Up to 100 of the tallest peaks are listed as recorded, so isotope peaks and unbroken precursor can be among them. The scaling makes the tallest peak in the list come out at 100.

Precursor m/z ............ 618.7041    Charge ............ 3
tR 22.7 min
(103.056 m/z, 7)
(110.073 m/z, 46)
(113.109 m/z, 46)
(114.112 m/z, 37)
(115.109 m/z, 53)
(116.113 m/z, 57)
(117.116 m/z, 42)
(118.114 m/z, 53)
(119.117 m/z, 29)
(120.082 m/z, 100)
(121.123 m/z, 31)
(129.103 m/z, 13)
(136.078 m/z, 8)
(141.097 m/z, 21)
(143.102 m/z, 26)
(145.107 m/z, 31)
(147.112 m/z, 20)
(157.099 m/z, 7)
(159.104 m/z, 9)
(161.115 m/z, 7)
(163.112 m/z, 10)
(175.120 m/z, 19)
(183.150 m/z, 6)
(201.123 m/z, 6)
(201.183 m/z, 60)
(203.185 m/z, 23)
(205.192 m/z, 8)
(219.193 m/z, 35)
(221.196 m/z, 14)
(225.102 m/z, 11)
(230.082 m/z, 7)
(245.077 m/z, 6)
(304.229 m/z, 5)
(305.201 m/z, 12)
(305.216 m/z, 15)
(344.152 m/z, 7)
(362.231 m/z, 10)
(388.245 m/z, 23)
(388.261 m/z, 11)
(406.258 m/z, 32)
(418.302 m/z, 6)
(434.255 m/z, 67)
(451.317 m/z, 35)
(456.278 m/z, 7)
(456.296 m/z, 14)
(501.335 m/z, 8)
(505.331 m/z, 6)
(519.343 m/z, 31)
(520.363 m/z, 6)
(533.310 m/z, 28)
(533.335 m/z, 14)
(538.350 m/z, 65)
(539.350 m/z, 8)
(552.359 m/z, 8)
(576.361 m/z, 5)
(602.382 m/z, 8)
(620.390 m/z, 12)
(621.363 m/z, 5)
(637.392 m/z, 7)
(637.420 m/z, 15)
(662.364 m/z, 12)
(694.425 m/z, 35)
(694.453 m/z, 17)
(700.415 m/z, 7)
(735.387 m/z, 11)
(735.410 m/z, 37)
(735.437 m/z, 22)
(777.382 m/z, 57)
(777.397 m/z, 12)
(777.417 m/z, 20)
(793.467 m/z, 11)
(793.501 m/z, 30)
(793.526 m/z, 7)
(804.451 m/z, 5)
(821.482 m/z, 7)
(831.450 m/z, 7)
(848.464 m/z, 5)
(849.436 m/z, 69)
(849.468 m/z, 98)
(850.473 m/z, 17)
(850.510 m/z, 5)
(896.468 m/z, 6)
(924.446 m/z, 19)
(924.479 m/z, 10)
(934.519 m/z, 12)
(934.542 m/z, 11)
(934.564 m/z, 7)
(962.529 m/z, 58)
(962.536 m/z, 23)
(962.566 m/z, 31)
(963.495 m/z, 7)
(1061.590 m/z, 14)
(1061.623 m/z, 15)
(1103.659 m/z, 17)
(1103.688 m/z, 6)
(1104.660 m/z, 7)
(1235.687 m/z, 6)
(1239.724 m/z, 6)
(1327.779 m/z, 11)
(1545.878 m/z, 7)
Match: (itraq8)-TLTDNLVVGVSK(itraq8)
Estimated confidence: almost certain
Close rivals: nothing close
Chemical formula: C68[13C]14H144N20[15N]2O25 | Theoretical neutral mass: 1853.1083 Da | Precursor mass error: -9.6 ppm | Intensity explained: 39% | Bond coverage: 11 of 11 | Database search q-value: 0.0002 | Protein match: Large ribosomal subunit protein uL6c (Ahy_B02g060422, A0A445AIG8) | Location: 118-129 | Measured neutral mass: 1853.090 Da | Order not fixed by the main ion series: none
Fragment assignments:
m/z 113.109: reporter
m/z 114.112: reporter
m/z 115.109: reporter
m/z 116.113: reporter
m/z 117.116: reporter
m/z 118.114: reporter
m/z 119.117: reporter
m/z 388.245: y5-H2O²⁺
m/z 406.258: b1
m/z 451.317: y1
m/z 501.335: b2-H2O
m/z 519.343: b2
m/z 538.350: y2
m/z 539.350: y2+i
m/z 602.382: b3-H2O
m/z 620.390: b3
m/z 637.420: y3
m/z 694.453: y4
m/z 735.410: b4
m/z 793.501: y5
m/z 831.450: b5-H2O
m/z 849.468: b5
m/z 850.473: b5+i
m/z 934.542: a6
m/z 962.536: b6
m/z 1061.623: b7

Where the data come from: The sample originates from Arachis hypogaea. Proteins were digested with trypsin. Recorded on TripleTOF 5600.